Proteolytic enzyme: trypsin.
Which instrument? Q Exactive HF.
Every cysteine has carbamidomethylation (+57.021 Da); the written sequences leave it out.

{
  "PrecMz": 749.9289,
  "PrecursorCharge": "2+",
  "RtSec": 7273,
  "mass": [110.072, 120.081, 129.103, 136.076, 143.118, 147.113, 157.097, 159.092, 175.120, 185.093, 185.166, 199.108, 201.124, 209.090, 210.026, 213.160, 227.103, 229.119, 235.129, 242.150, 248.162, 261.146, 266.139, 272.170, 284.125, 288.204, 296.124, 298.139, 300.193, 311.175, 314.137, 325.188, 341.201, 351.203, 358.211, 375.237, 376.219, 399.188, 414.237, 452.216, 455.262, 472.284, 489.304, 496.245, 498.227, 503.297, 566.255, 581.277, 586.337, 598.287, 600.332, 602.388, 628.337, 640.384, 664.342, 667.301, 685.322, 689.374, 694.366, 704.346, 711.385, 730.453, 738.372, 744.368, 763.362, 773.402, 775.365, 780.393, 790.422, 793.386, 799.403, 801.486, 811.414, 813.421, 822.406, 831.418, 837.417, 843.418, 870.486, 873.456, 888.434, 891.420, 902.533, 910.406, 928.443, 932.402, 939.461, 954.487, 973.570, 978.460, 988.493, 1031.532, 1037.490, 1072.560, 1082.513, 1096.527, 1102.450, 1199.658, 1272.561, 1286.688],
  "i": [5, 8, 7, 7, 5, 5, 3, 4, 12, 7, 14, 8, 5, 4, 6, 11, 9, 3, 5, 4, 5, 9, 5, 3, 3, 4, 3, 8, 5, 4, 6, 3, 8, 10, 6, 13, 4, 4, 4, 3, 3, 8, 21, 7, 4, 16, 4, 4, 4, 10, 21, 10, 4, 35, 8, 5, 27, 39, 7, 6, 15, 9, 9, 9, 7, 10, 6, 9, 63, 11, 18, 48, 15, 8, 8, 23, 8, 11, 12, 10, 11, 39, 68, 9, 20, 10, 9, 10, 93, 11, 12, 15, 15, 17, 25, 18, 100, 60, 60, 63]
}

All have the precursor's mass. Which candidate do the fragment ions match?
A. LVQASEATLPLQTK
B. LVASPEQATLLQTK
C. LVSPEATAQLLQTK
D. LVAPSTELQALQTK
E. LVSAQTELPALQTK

C

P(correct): 0.99
Explained peaks: 147.113 y_1 | 248.162 y_2 | 376.219 y_3 | 489.304 y_4 | 602.388 y_5 | 730.453 y_6 | 801.486 y_7 | 902.533 y_8 | 973.570 y_9 | 1199.658 y_11 | 600.332 y_11^2 | 1286.688 y_12 | 213.160 b_2 | 300.193 b_3 | 129.103 y_1-18 | 358.211 y_3-18 | 185.166 a_2 | 296.124 SPE-18 internal | 298.139 PEA internal | 314.137 SPE internal | 399.188 PEAT internal | 414.237 TAQL internal | 598.287 PEATAQ internal